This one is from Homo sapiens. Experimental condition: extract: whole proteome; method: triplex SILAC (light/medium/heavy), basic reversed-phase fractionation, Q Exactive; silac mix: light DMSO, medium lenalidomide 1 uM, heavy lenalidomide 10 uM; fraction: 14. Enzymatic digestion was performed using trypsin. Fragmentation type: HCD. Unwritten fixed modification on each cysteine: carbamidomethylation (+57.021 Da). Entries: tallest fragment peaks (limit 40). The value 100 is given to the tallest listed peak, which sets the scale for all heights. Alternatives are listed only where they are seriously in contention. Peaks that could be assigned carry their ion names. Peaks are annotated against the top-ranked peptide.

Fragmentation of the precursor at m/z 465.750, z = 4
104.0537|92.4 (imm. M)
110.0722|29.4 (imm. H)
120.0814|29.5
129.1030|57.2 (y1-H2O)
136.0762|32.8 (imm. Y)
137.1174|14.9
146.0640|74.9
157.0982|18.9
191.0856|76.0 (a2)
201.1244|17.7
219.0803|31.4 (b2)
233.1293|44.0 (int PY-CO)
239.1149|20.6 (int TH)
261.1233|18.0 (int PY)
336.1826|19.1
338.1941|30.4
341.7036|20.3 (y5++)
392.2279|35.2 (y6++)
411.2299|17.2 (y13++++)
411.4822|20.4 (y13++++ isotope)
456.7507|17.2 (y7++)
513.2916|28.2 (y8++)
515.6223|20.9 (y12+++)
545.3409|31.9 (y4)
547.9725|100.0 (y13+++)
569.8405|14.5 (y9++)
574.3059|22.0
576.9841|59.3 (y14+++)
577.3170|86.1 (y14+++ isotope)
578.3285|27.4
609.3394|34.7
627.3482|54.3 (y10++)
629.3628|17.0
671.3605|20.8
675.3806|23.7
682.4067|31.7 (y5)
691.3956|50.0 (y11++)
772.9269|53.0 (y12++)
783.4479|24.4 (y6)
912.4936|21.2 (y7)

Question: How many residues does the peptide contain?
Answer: 15 residues in total.

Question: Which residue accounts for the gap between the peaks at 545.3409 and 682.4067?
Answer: The spacing of 137.0658 matches histidine (H), whose residue mass is 137.0589.

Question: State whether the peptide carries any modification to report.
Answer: No modification to report.

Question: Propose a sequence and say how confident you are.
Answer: MSPYKDILETHLREK - high, 99%